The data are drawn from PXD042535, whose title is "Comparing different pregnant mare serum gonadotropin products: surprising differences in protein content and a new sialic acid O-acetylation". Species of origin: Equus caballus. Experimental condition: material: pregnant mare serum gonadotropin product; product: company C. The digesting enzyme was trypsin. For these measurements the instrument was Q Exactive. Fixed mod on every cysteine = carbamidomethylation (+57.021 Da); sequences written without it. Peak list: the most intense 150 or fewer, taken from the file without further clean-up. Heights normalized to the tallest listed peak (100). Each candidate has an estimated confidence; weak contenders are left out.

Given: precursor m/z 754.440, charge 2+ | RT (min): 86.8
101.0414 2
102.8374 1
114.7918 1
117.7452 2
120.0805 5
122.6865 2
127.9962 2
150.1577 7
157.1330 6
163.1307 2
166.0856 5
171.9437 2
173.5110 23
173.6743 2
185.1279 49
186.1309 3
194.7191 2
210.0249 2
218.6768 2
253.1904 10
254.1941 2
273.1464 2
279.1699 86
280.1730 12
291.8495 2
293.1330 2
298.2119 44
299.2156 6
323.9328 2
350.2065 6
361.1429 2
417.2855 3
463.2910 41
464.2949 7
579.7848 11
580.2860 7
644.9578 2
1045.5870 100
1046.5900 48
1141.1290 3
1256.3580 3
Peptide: unidentified
Measured neutral mass: 1506.865 Da